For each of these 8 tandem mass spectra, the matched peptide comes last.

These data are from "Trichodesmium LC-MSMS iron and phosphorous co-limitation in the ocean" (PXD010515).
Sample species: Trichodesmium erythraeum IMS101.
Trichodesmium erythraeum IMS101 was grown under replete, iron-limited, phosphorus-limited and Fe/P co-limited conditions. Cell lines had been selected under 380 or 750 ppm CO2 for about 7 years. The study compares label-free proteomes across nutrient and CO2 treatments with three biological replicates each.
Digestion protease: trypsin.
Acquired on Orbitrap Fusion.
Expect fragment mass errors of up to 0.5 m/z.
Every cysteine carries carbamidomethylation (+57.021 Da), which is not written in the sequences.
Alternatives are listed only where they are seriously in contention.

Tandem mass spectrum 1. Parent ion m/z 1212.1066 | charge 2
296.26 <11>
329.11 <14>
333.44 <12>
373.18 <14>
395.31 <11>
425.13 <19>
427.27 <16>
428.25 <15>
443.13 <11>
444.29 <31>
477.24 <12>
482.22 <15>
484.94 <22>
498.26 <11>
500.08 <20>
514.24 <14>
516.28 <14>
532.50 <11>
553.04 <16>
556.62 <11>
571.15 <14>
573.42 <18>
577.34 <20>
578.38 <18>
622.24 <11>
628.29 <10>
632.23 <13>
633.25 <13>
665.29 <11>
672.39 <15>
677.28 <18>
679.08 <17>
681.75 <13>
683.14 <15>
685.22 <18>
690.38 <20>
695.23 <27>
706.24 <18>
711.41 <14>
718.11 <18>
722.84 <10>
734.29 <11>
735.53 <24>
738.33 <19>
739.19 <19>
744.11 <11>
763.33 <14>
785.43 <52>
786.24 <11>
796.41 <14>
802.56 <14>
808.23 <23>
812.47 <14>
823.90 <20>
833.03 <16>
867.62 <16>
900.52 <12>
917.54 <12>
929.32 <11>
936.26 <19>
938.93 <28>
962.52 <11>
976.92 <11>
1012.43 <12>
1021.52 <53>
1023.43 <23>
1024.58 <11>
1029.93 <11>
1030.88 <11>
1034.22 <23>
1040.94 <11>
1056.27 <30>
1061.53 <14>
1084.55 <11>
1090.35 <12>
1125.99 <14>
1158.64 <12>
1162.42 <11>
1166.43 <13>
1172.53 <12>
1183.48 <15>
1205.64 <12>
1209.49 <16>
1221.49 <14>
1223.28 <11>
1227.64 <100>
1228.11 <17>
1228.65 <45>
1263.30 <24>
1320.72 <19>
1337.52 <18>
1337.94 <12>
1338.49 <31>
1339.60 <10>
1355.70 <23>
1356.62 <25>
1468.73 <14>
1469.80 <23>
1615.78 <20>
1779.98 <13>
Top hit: ISDNSQYFIQPTEDLVTVTPR
ID confidence: very high, 99%
Other contenders: nothing close
Bond coverage: 9 of 20
Protein match: Uncharacterized protein (Tery_3870, Q10XW5)
Assignments: 1227.64 (y11); 785.43 (y7); 1355.70 (y12); 808.23 (b7); 1615.78 (y14); 500.08 (b5-NH3); 573.42 (y5); 672.39 (y6); 1468.73 (y13); 373.18 (y3); 900.52 (y8); 786.24 (y7 iso1); 628.29 (b6-NH3)

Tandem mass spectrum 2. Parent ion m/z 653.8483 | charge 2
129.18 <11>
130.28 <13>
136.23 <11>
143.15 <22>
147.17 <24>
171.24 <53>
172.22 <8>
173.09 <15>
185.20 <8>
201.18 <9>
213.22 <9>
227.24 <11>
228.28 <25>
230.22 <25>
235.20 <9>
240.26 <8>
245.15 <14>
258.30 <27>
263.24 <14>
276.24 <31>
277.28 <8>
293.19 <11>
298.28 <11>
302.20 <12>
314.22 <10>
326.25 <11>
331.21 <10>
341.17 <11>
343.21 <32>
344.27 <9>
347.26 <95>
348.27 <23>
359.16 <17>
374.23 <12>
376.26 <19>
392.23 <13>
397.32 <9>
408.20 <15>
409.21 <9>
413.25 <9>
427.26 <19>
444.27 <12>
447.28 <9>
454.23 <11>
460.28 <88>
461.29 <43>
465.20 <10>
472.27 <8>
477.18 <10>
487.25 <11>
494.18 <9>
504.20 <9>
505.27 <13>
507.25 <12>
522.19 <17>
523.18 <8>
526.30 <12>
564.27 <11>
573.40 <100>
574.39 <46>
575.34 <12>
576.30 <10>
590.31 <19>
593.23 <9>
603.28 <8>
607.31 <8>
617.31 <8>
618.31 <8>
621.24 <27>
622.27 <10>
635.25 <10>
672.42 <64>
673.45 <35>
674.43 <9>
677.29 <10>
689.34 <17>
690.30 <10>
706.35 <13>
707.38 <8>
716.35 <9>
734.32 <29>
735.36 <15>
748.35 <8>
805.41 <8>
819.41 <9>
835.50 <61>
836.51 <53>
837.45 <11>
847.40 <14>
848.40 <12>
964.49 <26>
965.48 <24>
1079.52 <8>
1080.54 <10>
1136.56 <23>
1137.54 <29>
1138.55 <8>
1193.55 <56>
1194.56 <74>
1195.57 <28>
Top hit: LGGDEYVLLAEK
ID confidence: very high, 99%
Other contenders: nothing close
Bond coverage: 11 of 11
Protein match: Co-chaperonin GroES (groES, Q10WQ5)
Assignments: 573.40 (y5); 347.26 (y3); 460.28 (y4); 672.42 (y6); 835.50 (y7); 1193.55 (y11); 171.24 (b2); 574.39 (y5 iso1); 673.45 (y6 iso1); 343.21 (b4); 276.24 (y2); 734.32 (b7); 964.49 (y8); 228.28 (b3); 147.17 (y1); 1136.56 (y10); 143.15 (a2); 735.36 (b7 iso1); 847.40 (b8); 444.27 (a5); 129.18 (y1-H2O); 136.23 (immonium Y); 454.23 (b5-H2O); 635.25 (b6); 716.35 (b7-H2O); 472.27 (b5); 617.31 (b6-H2O); 607.31 (a6); 1079.52 (y9)

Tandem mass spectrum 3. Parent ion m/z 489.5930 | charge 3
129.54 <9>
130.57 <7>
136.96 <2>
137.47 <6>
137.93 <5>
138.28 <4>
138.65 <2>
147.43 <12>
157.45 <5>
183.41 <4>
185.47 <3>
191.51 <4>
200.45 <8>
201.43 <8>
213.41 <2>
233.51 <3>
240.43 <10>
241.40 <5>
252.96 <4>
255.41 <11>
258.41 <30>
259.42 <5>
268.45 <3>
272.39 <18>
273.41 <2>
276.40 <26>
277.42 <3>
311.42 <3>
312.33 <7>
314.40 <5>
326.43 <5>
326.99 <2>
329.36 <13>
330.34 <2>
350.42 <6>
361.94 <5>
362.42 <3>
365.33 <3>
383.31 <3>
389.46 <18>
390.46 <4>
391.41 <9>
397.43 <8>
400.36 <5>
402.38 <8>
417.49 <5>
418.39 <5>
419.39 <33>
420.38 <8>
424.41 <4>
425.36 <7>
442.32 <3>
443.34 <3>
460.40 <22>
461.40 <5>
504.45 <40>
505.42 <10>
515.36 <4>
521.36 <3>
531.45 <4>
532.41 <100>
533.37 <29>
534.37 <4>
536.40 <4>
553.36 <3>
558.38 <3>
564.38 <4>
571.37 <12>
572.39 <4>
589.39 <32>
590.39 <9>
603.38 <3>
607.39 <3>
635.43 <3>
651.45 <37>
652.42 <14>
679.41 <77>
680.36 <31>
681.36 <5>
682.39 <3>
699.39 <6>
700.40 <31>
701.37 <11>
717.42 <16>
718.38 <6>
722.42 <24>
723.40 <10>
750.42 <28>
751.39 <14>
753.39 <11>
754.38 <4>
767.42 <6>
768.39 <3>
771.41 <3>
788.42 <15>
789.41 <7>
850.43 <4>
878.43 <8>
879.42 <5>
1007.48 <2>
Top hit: DRFLFAQEAIEK
ID confidence: very high, 99%
Other contenders: nothing close
Bond coverage: 10 of 11
Assignments: 532.41 (b4); 679.41 (b5); 504.45 (b8 2+); 419.39 (b3); 589.39 (y5); 680.36 (b5 iso1); 533.37 (b4 iso1); 750.42 (b6); 276.40 (y2); 460.40 (y4); 389.46 (y3); 272.39 (b2); 717.42 (y6); 788.42 (y7); 751.39 (b6 iso1); 571.37 (y5-H2O); 147.43 (y1); 590.39 (y5 iso1); 391.41 (a3); 402.38 (b3-NH3); 420.38 (b3 iso1); 878.43 (b7); 789.41 (y7 iso1); 718.38 (y6 iso1); 461.40 (y4 iso1); 879.42 (b7 iso1); 390.46 (y3 iso1); 1007.48 (b8)

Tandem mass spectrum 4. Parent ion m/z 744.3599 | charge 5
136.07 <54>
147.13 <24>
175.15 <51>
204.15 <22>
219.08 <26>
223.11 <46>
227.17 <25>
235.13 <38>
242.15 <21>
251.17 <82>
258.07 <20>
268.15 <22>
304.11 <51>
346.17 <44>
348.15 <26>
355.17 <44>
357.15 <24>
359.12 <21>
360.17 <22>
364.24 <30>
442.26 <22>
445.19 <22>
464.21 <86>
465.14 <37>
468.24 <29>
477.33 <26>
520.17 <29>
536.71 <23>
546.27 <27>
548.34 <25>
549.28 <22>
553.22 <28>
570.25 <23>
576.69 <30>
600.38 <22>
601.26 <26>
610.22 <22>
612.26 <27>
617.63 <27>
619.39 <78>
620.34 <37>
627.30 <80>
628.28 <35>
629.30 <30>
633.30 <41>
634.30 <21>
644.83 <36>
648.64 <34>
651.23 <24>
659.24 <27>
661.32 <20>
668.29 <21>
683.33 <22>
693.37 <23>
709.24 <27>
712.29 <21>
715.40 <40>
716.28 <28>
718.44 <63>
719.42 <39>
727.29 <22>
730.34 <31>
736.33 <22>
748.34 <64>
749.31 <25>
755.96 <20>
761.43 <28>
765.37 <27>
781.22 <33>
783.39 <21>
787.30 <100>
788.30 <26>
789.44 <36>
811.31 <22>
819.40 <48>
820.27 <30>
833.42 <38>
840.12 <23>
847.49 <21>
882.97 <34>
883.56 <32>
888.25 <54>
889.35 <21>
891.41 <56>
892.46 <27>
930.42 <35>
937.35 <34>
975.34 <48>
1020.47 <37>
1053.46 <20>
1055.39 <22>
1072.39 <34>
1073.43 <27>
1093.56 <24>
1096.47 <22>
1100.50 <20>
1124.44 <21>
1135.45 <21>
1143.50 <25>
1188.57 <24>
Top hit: HLILAAVETYPHLPIAM(ox)HQDHGNAPSTCYSAMR
ID confidence: very high, 99%
Other contenders: nothing close
Bond coverage: 15 of 32
Protein match: Fructose-1,6-bisphosphate aldolase (Tery_4099, Q10XB7)
Assignments: 787.30 (y6); 464.21 (y4); 251.17 (b2); 627.30 (y5); 619.39 (b6); 718.44 (b7); 136.07 (immonium Y); 888.25 (y7); 175.15 (y1); 975.34 (y8); 223.11 (a2); 346.17 (b3-H2O); 620.34 (b6 iso1); 628.28 (y5 iso1); 1072.39 (y9); 882.97 (b24 3+); 364.24 (b3); 1073.43 (y9 iso1); 477.33 (b4); 788.30 (y6 iso1); 1143.50 (y10); 548.34 (b5); 1093.56 (b10-H2O); 536.71 (y9 2+); 610.22 (y5-NH3); 1055.39 (y9-NH3); 360.17 (y3-NH3 or b7 2+); 889.35 (y7 iso1); 847.49 (b8); 359.12 (y3-H2O)

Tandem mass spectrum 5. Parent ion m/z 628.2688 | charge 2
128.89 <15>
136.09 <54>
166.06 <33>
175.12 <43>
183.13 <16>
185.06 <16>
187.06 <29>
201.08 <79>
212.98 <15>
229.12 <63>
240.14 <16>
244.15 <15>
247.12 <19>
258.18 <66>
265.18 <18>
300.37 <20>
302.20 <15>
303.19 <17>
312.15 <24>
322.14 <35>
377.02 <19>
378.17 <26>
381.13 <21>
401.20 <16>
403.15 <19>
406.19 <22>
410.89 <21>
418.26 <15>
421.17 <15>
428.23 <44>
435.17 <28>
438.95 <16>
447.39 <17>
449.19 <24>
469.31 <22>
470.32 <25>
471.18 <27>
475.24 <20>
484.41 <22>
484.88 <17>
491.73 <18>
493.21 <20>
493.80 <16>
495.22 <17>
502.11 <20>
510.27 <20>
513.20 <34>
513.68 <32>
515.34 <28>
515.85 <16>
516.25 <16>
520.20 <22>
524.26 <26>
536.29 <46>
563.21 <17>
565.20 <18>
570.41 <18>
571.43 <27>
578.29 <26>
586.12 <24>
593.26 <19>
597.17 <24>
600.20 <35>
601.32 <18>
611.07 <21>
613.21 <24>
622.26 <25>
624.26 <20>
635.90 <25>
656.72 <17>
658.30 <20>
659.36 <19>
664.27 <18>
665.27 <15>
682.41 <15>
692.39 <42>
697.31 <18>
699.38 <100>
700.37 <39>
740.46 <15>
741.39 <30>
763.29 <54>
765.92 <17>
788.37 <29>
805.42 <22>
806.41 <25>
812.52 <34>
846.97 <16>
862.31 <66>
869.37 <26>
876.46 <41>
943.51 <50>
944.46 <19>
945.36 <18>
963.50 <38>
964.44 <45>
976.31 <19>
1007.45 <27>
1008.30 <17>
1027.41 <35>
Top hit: VETYYYDM(ox)R
ID confidence: very high, 98%
Other contenders: nothing close
Bond coverage: 5 of 8
Protein match: Protein translocase subunit SecA (secA, Q10VW7)
Assignments: 201.08 (a2); 229.12 (b2); 763.29 (y5); 136.09 (immonium Y); 175.12 (y1); 1027.41 (y7); 600.20 (y4); 322.14 (y2); 312.15 (b3-H2O); 475.24 (b4-H2O); 493.21 (b4); 601.32 (y4 iso1); 302.20 (a3)

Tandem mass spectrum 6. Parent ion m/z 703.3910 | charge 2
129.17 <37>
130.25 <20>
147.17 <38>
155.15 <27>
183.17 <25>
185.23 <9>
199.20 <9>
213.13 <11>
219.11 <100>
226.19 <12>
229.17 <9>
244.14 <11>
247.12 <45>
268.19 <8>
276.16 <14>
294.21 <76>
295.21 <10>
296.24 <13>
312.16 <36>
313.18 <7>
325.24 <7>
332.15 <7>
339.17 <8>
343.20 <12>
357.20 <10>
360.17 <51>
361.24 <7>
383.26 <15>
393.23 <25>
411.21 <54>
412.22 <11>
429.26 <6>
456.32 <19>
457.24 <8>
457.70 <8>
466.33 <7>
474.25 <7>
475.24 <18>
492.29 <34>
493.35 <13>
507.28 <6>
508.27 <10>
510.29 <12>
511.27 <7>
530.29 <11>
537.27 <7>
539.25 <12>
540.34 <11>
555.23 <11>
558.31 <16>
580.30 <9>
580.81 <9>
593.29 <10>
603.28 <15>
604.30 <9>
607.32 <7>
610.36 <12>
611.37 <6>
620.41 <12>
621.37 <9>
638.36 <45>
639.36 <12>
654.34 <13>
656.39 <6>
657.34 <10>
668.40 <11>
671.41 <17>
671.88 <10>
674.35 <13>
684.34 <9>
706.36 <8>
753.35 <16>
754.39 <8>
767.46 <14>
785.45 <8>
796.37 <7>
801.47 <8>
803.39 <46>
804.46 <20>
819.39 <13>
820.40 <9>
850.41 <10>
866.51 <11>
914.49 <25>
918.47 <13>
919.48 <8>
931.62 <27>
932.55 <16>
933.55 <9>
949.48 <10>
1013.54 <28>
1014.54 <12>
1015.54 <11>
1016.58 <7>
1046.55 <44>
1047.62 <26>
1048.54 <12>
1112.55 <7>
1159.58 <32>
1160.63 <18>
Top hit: M(ox)VIDKVPDVVFK
ID confidence: very high, 98%
Other contenders: nothing close
Bond coverage: 9 of 11
Protein match: Glutathione-dependent peroxiredoxin (Tery_0162, Q11A18)
Assignments: 219.11 (a2); 294.21 (y2); 360.17 (b3); 803.39 (y7); 247.12 (b2); 1046.55 (y9); 147.17 (y1); 129.17 (y1-H2O); 492.29 (y4); 1159.58 (y10); 1013.54 (b9); 931.62 (y8); 1047.62 (y9 iso1); 393.23 (y3); 914.49 (b8); 804.46 (y7 iso1); 475.24 (b4); 1160.63 (y10 iso1); 932.55 (y8 iso1); 603.28 (b5); 276.16 (y2-H2O); 493.35 (y4 iso1); 1014.54 (b9 iso1); 684.34 (b6-H2O); 580.30 (y10 2+); 229.17 (b2-H2O); 785.45 (y7-H2O); 332.15 (a3); 361.24 (b3 iso1); 474.25 (y4-H2O); 466.33 (y8 2+); 607.32 (y5); 1112.55 (b10); 507.28 (b9 2+)

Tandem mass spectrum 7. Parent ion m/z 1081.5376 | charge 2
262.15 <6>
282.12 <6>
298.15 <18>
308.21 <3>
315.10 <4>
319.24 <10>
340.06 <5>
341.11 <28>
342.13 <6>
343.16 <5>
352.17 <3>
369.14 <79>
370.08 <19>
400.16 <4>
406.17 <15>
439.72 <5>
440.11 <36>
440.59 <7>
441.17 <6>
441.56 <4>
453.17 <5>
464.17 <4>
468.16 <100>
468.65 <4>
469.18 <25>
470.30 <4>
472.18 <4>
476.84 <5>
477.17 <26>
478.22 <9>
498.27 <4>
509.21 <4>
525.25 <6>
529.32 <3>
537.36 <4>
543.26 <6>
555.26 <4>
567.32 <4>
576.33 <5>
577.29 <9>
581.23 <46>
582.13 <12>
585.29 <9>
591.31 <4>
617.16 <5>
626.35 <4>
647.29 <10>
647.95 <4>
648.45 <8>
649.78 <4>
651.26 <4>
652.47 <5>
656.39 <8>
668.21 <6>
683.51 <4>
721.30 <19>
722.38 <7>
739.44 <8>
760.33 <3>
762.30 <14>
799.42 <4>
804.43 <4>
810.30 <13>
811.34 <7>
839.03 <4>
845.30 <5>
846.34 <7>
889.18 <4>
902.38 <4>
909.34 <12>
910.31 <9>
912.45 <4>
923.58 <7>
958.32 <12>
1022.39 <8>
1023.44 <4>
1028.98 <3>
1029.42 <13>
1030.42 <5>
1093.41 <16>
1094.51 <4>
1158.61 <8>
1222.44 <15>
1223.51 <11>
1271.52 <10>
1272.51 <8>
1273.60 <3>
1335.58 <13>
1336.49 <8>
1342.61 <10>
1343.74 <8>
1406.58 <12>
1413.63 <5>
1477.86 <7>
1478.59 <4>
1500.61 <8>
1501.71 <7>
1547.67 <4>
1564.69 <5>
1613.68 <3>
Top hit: QADAVLSAALEAIM(ox)DAVASGDK
ID confidence: very high, 99%
Other contenders: nothing close
Bond coverage: 15 of 21
Protein match: Bacterial nucleoid protein Hbs (Tery_1610, Q115D5)
Assignments: 468.16 (b5-NH3); 369.14 (b4-NH3); 581.23 (b6-NH3); 477.17 (y5); 370.08 (b4-NH3 iso1); 298.15 (b3-NH3); 1093.41 (y11); 406.17 (y4); 1222.44 (y12); 762.30 (y8); 1335.58 (y13); 810.30 (b9-NH3); 1406.58 (y14); 582.13 (b6-NH3 iso1); 909.34 (y9); 1223.51 (y12 iso1); 319.24 (y3); 647.29 (y7); 478.22 (y5 iso1); 1336.49 (y13 iso1); 1022.39 (y10); 811.34 (b9-NH3 iso1); 262.15 (y2); 1564.69 (y16); 576.33 (y6); 799.42 (a9); 1023.44 (y10 iso1); 912.45 (a10); 315.10 (b3); 1547.67 (y16-NH3); 1094.51 (y11 iso1)

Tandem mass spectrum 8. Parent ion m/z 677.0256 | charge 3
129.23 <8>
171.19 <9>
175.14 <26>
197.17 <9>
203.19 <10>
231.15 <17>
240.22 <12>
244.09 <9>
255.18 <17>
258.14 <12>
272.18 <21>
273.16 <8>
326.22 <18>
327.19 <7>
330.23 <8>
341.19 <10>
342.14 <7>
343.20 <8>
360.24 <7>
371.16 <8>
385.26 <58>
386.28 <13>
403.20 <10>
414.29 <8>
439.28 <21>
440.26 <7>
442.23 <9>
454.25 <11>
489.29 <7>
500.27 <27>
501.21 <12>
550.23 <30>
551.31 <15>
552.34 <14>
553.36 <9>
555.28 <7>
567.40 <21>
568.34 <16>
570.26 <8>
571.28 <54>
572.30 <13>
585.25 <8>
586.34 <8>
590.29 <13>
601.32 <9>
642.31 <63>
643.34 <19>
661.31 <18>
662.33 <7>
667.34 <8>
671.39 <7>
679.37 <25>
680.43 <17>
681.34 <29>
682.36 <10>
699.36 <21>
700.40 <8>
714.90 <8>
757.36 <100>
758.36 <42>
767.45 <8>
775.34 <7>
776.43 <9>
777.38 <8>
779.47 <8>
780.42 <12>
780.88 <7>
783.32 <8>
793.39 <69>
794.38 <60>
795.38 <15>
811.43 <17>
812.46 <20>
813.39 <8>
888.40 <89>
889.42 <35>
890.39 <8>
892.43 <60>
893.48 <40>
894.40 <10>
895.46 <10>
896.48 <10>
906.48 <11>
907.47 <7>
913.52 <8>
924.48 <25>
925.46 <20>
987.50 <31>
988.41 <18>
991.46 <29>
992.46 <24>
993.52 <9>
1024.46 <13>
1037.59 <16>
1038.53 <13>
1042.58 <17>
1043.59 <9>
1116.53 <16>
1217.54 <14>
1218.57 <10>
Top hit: EKTGLGIITEVMDAADLPR
ID confidence: very high, 98%
Other contenders: nothing close
Bond coverage: 14 of 18
Protein match: 3-deoxy-D-arabinoheptulosonate-7-phosphate synthase (Tery_0171, Q11A11)
Assignments: 757.36 (y7); 888.40 (y8); 642.31 (y6); 385.26 (y3); 571.28 (y5); 758.36 (y7 iso1); 889.42 (y8 iso1); 987.50 (y9); 681.34 (b7-H2O); 500.27 (y4); 175.14 (y1); 272.18 (y2); 699.36 (b7); 812.46 (b8); 643.34 (y6 iso1); 988.41 (y9 iso1); 1042.58 (b10); 255.18 (y2-NH3); 1116.53 (y10); 1217.54 (y11); 386.28 (y3 iso1); 572.30 (y5 iso1); 258.14 (b2); 501.21 (y4 iso1); 895.46 (b9-H2O); 341.19 (b3-H2O); 1218.57 (y11 iso1); 1043.59 (b10 iso1); 586.34 (b6); 813.39 (b8 iso1); 913.52 (b9); 700.40 (b7 iso1)